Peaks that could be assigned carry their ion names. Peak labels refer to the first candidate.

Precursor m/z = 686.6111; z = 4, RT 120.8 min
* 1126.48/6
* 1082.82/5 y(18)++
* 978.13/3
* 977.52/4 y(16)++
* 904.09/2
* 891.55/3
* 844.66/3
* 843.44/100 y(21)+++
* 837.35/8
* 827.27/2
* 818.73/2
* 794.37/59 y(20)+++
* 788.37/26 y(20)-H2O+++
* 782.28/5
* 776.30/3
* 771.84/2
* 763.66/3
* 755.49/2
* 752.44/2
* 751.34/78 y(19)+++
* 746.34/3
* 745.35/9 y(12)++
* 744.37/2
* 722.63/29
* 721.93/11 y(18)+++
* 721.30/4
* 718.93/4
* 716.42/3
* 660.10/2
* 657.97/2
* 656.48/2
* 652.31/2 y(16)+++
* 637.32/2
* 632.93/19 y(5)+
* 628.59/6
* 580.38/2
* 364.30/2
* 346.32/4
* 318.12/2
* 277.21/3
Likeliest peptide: DTFESPITAEYLKFLNKITREEV (90%)
PTMs: none
Chemical formula: C125H195N29O40
Precursor error: +1.3 ppm
Share of listed intensity explained: 74%
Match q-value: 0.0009
Protein match: Chorismate synthase (SPCC1223.14, O74413)
Protein's organism: Schizosaccharomyces pombe
Measured neutral mass: 2742.415 Da

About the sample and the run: The material is from Schizosaccharomyces pombe OY26. Conditions of this sample: strain: oy26; material: whole cell lysate; extract: in-gel digest with AspN. Protein digestion was performed with Asp-N. Instrument: LTQ Orbitrap Elite; fragmentation: CID. The fragment scans are low resolution (about ±0.5 m/z).